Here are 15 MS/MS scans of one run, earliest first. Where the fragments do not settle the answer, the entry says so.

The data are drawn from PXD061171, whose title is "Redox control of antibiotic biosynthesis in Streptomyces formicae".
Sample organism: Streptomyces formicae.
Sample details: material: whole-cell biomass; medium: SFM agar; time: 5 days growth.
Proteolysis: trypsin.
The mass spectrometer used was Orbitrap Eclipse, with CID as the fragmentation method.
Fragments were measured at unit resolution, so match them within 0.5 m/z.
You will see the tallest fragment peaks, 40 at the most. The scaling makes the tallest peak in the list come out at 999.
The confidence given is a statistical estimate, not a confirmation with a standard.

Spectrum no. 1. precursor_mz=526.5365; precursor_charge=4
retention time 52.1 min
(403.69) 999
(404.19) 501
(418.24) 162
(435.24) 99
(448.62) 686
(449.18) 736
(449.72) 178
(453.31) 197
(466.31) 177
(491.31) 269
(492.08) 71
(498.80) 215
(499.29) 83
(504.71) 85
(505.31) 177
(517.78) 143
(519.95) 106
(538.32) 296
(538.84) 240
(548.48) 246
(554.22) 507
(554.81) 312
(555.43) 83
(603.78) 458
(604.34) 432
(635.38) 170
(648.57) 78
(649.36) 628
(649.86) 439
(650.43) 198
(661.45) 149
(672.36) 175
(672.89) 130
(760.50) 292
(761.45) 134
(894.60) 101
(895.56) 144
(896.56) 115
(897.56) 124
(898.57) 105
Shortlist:
- (+304.21)-GELGVHVVSDGGTRPYR [0.99]
Modifications: a TMTpro tag on the N-terminus | Chemical formula: C85[13C]7H148N26[15N]2O28 | Theoretical neutral mass: 2102.1193 Da | Error: -1.2 ppm | Bonds covered: 8 of 16 | Protein match: NADH-quinone oxidoreductase subunit D (nuoD, A0A291QDT1) | Order not shown by the fragments: G1-E2, L3-G4, S9-D10, G11-R14, P15-R17
Fragment ions: 448.62 y12+++, 649.36 b10++, 554.22 y10++, 603.78 y11++, 760.50 b5, 491.31 b2, 548.48 b8++, 498.80 b7++, 672.36 y12++, 418.24 y3-NH3, 661.45 b4, 761.45 b5 isotope, 897.56 b6, 435.24 y3, 504.71 y9++

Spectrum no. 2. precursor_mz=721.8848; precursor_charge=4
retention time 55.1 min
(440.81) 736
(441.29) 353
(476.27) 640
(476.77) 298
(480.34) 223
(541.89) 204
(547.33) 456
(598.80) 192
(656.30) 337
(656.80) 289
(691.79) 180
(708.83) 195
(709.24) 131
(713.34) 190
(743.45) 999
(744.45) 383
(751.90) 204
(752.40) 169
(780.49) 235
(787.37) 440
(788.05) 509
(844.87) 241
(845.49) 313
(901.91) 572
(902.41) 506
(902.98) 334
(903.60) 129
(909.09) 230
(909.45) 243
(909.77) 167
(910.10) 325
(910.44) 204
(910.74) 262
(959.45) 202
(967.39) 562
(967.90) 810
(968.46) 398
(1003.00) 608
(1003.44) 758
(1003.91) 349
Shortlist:
- (+304.21)-LEPVHAMNDAATNQEGPK(+304.21)PTR [0.99]
Modifications: a TMTpro tag on the N-terminus and a TMTpro tag on K18 | Chemical formula: C111[13C]14H204N32[15N]4O39S | Theoretical neutral mass: 2883.5158 Da | Error: -2.0 ppm | Bonds covered: 9 of 20 | Protein match: LexA repressor (lexA, A0A291QGV6) | Order not shown by the fragments: L1-E2, P3-V4, A11-E15, G16-R21
Fragment ions: 743.45 b4, 967.90 y15++, 1003.44 y16++, 440.81 b5++, 476.27 b6++, 901.91 y14++, 547.33 b2, 787.37 y12++, 744.45 b4 isotope, 656.30 b9++, 844.87 y13++, 480.34 y6++, 751.90 y11++, 541.89 b7++, 959.45 y6, 598.80 b8++, 691.79 b10++

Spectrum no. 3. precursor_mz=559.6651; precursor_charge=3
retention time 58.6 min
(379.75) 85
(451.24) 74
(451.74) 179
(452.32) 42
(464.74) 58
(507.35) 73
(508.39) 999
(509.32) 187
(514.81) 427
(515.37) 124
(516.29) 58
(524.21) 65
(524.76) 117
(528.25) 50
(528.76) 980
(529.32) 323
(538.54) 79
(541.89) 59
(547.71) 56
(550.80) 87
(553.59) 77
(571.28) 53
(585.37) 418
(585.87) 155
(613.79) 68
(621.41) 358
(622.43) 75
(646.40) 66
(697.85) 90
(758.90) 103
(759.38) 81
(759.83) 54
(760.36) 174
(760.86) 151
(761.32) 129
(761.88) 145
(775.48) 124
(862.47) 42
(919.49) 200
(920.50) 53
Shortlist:
- (+304.21)-VLEESGHIGK(+304.21) [0.99]
Modifications: a TMTpro tag on the N-terminus and a TMTpro tag on K10 | Chemical formula: C62[13C]14H127N15[15N]4O22 | Theoretical neutral mass: 1675.9754 Da | Error: -1.2 ppm | Bonds covered: 7 of 9 | Protein match: Quinone oxidoreductase (KY5_4126, A0A291QCE0) | Order not shown by the fragments: V1-E3
Fragment ions: 508.39 y2, 528.76 b7++, 585.37 b8++, 621.41 y3, 919.49 b6, 509.32 y2 isotope, 451.74 y6++ or b6-H2O++, 775.48 b4, 379.75 y4++, 622.43 y3 isotope, 507.35 y7-H2O++, 613.79 b9++, 646.40 b3, 920.50 b6 isotope, 862.47 b5

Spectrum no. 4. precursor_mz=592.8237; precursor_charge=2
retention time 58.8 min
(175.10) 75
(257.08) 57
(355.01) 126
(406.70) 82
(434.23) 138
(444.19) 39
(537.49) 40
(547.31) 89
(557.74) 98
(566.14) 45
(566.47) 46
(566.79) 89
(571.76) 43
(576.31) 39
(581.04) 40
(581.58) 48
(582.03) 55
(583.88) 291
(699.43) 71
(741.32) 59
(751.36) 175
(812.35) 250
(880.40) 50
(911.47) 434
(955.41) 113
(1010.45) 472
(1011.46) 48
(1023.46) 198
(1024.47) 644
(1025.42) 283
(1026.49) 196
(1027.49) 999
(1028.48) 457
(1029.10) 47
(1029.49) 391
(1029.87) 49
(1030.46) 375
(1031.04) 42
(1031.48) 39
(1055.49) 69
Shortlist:
- (+304.21)-EC(+57.02)FAVVR [0.95]
Modifications: a TMTpro tag on the N-terminus and carbamidomethylation on C2 | Chemical formula: C46[13C]7H86N12[15N]2O14S | Theoretical neutral mass: 1183.6344 Da | Error: -1.3 ppm | Bonds covered: 5 of 6 | Protein match: Acetoacetate decarboxylase (KY5_2595c, A0A291Q812) | Order not shown by the fragments: C2-F3
Fragment ions: 1010.45 b6, 911.47 b5, 583.88 precursor-H2O++, 812.35 b4, 751.36 y6, 434.23 b1, 175.10 y1, 741.32 b3, 257.08 y2-NH3, 1011.46 b6 isotope, 566.14 a2, 444.19 y4, 576.31 b2-H2O

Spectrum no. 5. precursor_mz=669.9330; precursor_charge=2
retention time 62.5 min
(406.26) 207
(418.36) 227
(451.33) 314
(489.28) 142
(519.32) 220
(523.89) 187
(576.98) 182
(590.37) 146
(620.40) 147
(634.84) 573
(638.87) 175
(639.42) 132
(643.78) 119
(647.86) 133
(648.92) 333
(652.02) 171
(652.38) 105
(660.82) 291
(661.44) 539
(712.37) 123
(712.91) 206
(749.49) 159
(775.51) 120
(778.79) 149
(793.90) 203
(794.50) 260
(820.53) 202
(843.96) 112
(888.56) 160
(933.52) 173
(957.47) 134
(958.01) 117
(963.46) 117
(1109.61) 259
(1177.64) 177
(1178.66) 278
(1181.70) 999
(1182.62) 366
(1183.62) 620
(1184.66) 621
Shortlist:
- (+304.21)-TIAANLK(+304.21) [0.99]
Modifications: a TMTpro tag on the N-terminus and a TMTpro tag on K7 | Chemical formula: C48[13C]14H109N11[15N]4O16 | Theoretical neutral mass: 1337.8528 Da | Error: -1.0 ppm | Bonds covered: 5 of 6 | Protein match: Mg-chelatase subunit ChlD (KY5_4896, A0A291QEK3) | Order not shown by the fragments: A4-N5
Fragment ions: 451.33 y1, 660.82 precursor-H2O++, 519.32 b2, 406.26 b1, 820.53 y5, 933.52 y6, 888.56 b6, 749.49 y4, 590.37 b3, 775.51 b5

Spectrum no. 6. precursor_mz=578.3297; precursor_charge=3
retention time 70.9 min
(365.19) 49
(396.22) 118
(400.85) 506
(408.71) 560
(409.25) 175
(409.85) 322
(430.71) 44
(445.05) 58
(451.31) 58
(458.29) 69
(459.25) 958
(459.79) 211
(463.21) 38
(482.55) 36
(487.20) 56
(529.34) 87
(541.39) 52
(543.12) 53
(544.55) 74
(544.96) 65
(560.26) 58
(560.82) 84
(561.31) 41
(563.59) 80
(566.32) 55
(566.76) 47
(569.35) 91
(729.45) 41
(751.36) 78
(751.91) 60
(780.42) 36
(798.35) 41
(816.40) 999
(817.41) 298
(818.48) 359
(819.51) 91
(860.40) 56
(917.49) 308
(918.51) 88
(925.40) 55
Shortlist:
- (+304.21)-IELSAVPSTEVAGR [0.60]
Fragment ions: 816.40 y8, 459.25 b6++, 408.71 y8++, 818.48 b5, 917.49 b6, 817.41 y8 isotope, 819.51 b5 isotope, 918.51 b6 isotope, 529.34 b2-H2O, 751.36 b12++, 458.29 y9++, 729.45 b4-H2O

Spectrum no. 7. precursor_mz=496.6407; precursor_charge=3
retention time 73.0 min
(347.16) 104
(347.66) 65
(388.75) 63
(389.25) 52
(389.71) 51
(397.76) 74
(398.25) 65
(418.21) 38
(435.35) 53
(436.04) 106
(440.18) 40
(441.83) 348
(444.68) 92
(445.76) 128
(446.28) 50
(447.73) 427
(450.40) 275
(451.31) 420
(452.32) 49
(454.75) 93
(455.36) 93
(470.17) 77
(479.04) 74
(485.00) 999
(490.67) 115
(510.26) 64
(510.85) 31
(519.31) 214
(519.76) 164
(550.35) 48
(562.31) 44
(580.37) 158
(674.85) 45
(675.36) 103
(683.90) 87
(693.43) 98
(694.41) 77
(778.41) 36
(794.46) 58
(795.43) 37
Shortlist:
- (+304.21)-YLQTGAVK(+304.21) [0.90]
Modifications: a TMTpro tag on the N-terminus and a TMTpro tag on K8 | Chemical formula: C56[13C]14H116N12[15N]4O18 | Theoretical neutral mass: 1486.9005 Da | Error: -0.1 ppm | Bonds covered: 3 of 7 | Order not shown by the fragments: Y1-L2, Q3-A6
Fragment ions: 451.31 y1, 519.31 b7++, 490.67 precursor-H2O+++, 454.75 y6++, 452.32 y1 isotope, 550.35 y2, 440.18 a1

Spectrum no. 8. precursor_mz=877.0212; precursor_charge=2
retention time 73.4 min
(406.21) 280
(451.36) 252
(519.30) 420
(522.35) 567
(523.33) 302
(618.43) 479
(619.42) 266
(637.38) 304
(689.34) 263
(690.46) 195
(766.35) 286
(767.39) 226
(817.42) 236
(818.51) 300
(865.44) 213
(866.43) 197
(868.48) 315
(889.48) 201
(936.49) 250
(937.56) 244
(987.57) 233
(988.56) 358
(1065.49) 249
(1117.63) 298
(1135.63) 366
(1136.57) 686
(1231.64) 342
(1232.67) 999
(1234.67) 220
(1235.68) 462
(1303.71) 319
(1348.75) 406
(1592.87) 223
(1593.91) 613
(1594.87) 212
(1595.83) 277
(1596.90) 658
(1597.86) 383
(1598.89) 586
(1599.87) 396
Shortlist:
- (+304.21)-TIVAQAVEDAK(+304.21) [0.99]
Modifications: a TMTpro tag on the N-terminus and a TMTpro tag on K11 | Chemical formula: C65[13C]14H135N15[15N]4O24 | Theoretical neutral mass: 1752.0278 Da | Error: +0.0 ppm | Bonds covered: 10 of 10 | Protein match: Transamidase GatB domain protein (KY5_4329, A0A291QCX2) | Order not shown by the fragments: none
Fragment ions: 522.35 y2, 618.43 b3, 519.30 b2, 1135.63 y8, 1231.64 b9, 868.48 precursor-H2O++, 637.38 y3, 1117.63 y8-H2O, 766.35 y4, 406.21 b1, 689.34 b4, 451.36 y1, 936.49 y6, 817.42 b5, 987.57 b7, 1234.67 y9, 865.44 y5

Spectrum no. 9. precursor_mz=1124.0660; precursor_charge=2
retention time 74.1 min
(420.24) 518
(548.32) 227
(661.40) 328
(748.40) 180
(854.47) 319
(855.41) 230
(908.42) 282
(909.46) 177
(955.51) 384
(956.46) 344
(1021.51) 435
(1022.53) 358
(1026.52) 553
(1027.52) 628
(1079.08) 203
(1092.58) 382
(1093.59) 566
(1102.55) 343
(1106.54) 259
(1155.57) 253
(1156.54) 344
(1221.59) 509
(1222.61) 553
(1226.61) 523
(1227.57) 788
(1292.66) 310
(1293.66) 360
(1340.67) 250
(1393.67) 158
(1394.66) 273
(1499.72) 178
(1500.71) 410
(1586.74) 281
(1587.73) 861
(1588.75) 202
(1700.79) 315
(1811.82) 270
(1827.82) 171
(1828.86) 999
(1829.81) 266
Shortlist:
- (+304.21)-DQLSC(+57.02)IAEATGGTYTSIR [0.99]
Modifications: a TMTpro tag on the N-terminus and carbamidomethylation on C5 | Chemical formula: C88[13C]7H156N24[15N]2O34S | Theoretical neutral mass: 2246.1174 Da | Error: +0.0 ppm | Bonds covered: 10 of 17 | Protein match: Putative secreted protein (KY5_6592c, A0A291QIJ2) | Order not shown by the fragments: G11-R18
Fragment ions: 1026.52 y10, 1226.61 y12, 420.24 b1, 1221.59 b8, 1021.51 b6, 955.51 y9, 1092.58 b7, 1022.53 b6 isotope, 661.40 b3, 854.47 y8, 1292.66 b9, 908.42 b5, 1586.74 y15, 1155.57 y11, 548.32 b2, 748.40 b4, 1499.72 y14, 909.46 b5 isotope, 1827.82 y17, 1393.67 b10

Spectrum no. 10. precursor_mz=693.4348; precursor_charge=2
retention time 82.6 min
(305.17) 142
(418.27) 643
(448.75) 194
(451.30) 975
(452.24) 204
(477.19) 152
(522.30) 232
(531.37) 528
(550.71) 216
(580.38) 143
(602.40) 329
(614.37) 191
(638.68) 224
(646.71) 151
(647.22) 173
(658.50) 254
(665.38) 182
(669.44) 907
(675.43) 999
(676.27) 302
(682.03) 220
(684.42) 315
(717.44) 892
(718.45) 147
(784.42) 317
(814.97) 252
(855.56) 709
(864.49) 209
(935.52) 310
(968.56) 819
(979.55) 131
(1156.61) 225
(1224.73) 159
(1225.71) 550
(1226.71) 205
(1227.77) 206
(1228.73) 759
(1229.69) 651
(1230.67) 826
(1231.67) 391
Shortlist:
- (+304.21)-LIADFAK(+304.21) [0.99]
Modifications: a TMTpro tag on the N-terminus and a TMTpro tag on K7 | Chemical formula: C53[13C]14H110N10[15N]4O16 | Theoretical neutral mass: 1384.8575 Da | Error: -1.8 ppm | Bonds covered: 6 of 6 | Protein match: Two-component system response regulator (KY5_2456, A0A291Q7S4) | Order not shown by the fragments: none
Fragment ions: 451.30 y1, 669.44 y3, 717.44 b4, 968.56 y6, 855.56 y5, 418.27 b1, 531.37 b2, 602.40 b3, 784.42 y4, 684.42 precursor-H2O++, 935.52 b6, 522.30 y2, 864.49 b5, 452.24 y1 isotope, 718.45 b4 isotope

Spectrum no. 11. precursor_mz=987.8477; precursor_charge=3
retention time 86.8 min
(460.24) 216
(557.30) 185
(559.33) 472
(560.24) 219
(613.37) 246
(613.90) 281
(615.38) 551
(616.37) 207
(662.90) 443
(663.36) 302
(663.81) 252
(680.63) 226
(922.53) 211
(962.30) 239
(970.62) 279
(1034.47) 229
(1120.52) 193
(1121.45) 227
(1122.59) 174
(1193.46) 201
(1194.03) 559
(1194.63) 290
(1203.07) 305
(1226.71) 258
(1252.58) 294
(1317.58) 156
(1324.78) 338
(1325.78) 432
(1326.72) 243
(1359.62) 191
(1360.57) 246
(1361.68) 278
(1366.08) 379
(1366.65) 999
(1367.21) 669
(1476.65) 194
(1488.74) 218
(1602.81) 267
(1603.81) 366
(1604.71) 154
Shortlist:
- (+304.21)-NPVPLTEGLVYDPAASGGC(+57.02)TVVEVGR [0.60]
Fragment ions: 615.38 b3, 559.33 y5, 1366.08 b24++, 1324.78 b10, 1602.81 b12, 613.37 b9++, 680.63 y14++, 560.24 y5 isotope, 460.24 y4, 616.37 b3 isotope, 1120.52 y11, 1359.62 y14

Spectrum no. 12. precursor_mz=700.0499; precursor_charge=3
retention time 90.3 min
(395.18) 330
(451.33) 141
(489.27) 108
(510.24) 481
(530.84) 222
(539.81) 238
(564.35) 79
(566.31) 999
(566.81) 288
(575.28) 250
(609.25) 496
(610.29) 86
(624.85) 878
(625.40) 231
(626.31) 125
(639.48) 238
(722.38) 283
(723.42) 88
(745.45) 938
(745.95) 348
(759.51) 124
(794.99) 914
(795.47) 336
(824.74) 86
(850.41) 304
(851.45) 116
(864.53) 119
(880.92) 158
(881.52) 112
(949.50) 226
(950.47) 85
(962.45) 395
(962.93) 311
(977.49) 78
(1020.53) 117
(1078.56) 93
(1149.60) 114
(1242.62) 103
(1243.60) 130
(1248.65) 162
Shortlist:
- (+304.21)-TELTDLTAVQLVDGYR [0.99]
Modifications: a TMTpro tag on the N-terminus | Chemical formula: C86[13C]7H153N21[15N]2O31 | Theoretical neutral mass: 2097.1278 Da | Error: +0.0 ppm | Bonds covered: 11 of 15 | Protein match: Amidase (KY5_2970, A0A291Q8V3) | Order not shown by the fragments: T1-D5
Fragment ions: 566.31 b8-H2O++, 745.45 b11++, 794.99 b12++, 624.85 b9++, 609.25 y5, 510.24 y4, 962.45 b15++, 395.18 y3, 850.41 y7, 722.38 y6, 575.28 b8++, 539.81 b7++, 949.50 y8, 1248.65 b9, 880.92 b14++, 864.53 b5, 1020.53 y9, 851.45 y7 isotope, 1149.60 b8, 489.27 b6++, 1078.56 b7, 723.42 y6 isotope, 610.29 y5 isotope, 950.47 y8 isotope, 977.49 b6

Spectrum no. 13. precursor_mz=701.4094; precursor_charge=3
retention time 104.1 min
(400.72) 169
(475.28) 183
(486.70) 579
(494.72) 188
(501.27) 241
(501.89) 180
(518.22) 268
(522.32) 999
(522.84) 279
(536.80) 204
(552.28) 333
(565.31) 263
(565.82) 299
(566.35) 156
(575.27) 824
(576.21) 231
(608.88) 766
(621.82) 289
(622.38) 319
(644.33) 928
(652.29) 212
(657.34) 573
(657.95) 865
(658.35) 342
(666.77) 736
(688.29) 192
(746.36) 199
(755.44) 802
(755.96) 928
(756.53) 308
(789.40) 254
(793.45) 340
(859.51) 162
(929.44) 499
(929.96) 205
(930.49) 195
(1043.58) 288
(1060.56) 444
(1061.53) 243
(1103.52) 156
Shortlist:
- (+304.21)-ITAVAIGAAGLATLGDDLR [0.90]
Modifications: a TMTpro tag on the N-terminus | Chemical formula: C86[13C]7H161N23[15N]2O29 | Theoretical neutral mass: 2101.2068 Da | Error: -0.2 ppm | Bonds covered: 7 of 18 | Protein match: N-acetylglucosamine kinase of eukaryotic type (KY5_0968, A0A291Q3B5) | Order not shown by the fragments: I1-A9, D16-R19
Fragment ions: 575.27 y5, 755.44 b14-H2O++, 657.34 b12++, 793.45 b15++, 622.38 b11++, 565.82 b10++, 518.22 y4, 789.40 y7, 576.21 y5 isotope, 536.80 b9++, 688.29 y6

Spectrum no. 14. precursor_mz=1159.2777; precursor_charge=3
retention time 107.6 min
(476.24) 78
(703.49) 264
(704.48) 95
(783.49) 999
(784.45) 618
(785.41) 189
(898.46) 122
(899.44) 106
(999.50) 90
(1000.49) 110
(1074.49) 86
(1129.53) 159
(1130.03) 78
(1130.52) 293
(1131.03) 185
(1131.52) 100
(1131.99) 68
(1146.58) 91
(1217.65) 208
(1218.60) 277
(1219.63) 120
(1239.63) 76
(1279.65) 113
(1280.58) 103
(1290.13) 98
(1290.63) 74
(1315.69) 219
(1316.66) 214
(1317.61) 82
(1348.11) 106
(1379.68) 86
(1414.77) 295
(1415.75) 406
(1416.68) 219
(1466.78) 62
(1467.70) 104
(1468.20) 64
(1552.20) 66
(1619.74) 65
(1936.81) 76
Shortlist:
- (+304.21)-GLEVPDDVSVVGFDDSPLIAFTDPPLTTVR [0.90]
Modifications: a TMTpro tag on the N-terminus | Chemical formula: C151[13C]7H248N34[15N]2O51 | Theoretical neutral mass: 3474.8095 Da | Error: +0.5 ppm | Bonds covered: 11 of 29 | Protein match: Maltose operon transcriptional repressor MalR, LacI family (KY5_2227, A0A291Q6X8) | Order not shown by the fragments: G1-V4, P5-V8, G12-I19, P24-L26, T27-R30
Fragment ions: 783.49 y7, 784.45 y7 isotope, 1414.77 b11, 703.49 b4, 1315.69 b10, 1316.66 b10 isotope, 1217.65 y11, 1131.03 y21++, 1129.53 b8, 898.46 y8, 1290.13 b22++, 704.48 b4 isotope, 1146.58 y10, 999.50 y9, 1130.03 b19++, 476.24 y4, 1239.63 b21++

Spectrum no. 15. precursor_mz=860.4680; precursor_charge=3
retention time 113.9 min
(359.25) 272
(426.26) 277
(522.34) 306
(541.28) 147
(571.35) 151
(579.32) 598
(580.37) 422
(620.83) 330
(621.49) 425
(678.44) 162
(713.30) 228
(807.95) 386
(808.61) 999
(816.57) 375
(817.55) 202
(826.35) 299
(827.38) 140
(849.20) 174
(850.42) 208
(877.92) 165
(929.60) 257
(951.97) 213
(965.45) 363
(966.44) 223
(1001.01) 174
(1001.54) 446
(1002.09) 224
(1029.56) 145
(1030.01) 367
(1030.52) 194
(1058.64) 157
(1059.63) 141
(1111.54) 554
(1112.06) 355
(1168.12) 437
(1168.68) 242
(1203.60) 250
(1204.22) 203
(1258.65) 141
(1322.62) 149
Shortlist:
- (+304.21)-ELGLVIETVENLDGDVGYLAR [0.99]
Modifications: a TMTpro tag on the N-terminus | Chemical formula: C108[13C]7H188N26[15N]2O38 | Theoretical neutral mass: 2578.3815 Da | Error: +0.3 ppm | Bonds covered: 12 of 20 | Protein match: DeoR-family transcriptional regulator (KY5_1439c, A0A291Q4N6) | Order not shown by the fragments: E1-V5, T8-V9, E10-L12, G14-D15
Fragment ions: 579.32 y5, 1111.54 b18++, 1168.12 b19++, 807.95 b12++, 816.57 b5, 1030.01 b17++, 965.45 y9, 522.34 y4, 826.35 y15++, 359.25 y3, 929.60 b6, 1203.60 b20++, 966.44 y9 isotope, 951.97 b15++, 850.42 y8, 817.55 b5 isotope, 1001.01 b16++, 678.44 y6, 1058.64 b7, 1258.65 b9